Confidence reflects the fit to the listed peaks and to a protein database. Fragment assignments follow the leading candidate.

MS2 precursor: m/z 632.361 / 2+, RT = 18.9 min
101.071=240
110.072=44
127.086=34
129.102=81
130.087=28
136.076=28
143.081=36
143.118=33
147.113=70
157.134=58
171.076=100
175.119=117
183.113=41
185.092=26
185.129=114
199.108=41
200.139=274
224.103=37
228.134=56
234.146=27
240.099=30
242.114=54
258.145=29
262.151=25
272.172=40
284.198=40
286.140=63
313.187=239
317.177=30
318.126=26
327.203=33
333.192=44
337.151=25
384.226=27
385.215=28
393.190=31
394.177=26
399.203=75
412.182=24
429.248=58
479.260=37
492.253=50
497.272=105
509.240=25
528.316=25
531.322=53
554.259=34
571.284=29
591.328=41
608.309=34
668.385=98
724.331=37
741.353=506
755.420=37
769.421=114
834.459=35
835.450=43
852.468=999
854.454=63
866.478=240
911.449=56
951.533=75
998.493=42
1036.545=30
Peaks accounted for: 101.071: imm(Q); 110.072: imm(H); 157.134: a2+; 175.119: y1+; 185.129: b2+; 262.151: y2+; 313.187: b3+; 393.190: int PSHA; 492.253: int PSHAV; 531.322: y5+; 591.328: int PSHAVV; 668.385: y6+; 755.420: y7+; 834.459: y8-H2O+; 835.450: y8-NH3+; 852.468: y8+; 951.533: y9+
Hits:
#1 LAQVPSHAVVSR [secure, 99%]
Formula: C55H94N18O16
Bond coverage: 8 of 11
Species: Mus musculus
Precursor neutral mass: 1262.707 Da

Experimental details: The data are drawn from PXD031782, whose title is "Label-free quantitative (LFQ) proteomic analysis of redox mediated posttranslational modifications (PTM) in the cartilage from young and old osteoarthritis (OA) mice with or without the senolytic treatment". The sample was obtained from Mus musculus. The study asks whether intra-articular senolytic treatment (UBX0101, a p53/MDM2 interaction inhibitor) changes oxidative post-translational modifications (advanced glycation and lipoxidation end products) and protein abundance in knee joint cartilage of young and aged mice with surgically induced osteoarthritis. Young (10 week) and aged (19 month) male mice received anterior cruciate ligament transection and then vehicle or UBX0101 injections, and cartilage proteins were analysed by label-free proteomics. enzyme=trypsin. Data acquired on Q Exactive HF.